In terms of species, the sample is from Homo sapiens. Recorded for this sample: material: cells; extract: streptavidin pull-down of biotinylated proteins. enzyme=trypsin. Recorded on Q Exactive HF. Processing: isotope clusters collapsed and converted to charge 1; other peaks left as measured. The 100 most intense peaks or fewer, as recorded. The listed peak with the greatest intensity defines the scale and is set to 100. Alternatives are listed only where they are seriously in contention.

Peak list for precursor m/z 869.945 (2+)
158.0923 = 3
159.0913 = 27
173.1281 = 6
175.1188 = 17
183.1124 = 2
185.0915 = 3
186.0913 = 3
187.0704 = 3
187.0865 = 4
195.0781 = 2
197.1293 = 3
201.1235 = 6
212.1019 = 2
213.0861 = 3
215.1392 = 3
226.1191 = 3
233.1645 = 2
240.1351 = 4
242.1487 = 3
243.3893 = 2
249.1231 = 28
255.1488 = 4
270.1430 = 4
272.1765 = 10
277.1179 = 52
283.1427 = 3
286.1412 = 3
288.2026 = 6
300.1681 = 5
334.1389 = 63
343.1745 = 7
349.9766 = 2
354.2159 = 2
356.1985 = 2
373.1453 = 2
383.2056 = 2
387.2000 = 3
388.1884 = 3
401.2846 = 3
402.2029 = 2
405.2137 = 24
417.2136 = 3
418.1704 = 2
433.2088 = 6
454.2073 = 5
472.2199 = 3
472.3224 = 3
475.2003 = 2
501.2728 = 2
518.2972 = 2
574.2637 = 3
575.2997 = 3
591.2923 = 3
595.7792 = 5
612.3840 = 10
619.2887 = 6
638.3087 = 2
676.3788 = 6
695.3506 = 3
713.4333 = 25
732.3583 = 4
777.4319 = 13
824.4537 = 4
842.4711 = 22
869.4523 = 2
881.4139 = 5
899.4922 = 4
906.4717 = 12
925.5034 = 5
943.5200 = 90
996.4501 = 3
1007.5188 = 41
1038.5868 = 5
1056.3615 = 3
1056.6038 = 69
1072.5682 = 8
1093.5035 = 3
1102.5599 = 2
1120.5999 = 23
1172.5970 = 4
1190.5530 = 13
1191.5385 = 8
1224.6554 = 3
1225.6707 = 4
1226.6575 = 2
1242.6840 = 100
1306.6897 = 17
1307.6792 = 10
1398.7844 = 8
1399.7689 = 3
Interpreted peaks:
175.1188,y1 +R
288.2026,y2 +L
401.2846,y3 +L
472.3224,y4 +A
676.3788,y6 +GM[Oxidation]
777.4319,y7 +T
906.4717,y8 +E
1007.5188,y9 +T
1120.5999,y10 +L
1306.6897,y11 +W
277.1179,b2 +FE
334.1389,b3 +G
433.2088,b4 +V
619.2887,b5 +W
158.0923,y1-NH3
612.3840,y6-CH4SO
713.4333,y7-CH4SO
842.4711,y8-CH4SO
943.5200,y9-CH4SO
1056.6038,y10-CH4SO
1242.6840,y11-CH4SO
249.1231,a2
405.2137,a4
591.2923,a5
286.1412,EGV internal
343.1745,GVW internal
472.2199,EGVW internal
159.0913,imm W
Peptide: FEGVWLTETGM[Oxidation]ALLR [99%]
Modifications: oxidation on M11
Formula: C79H123N19O23S
Share of listed intensity explained: 75%
Bonds covered: 12 of 14
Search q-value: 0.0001
Protein: Histone-lysine N-methyltransferase 2D (KMT2D, O14686)
Protein positions: 1587-1601
Precursor neutral mass: 1737.875 Da
Order not fixed by the main ion series: F1-E2, G10-M11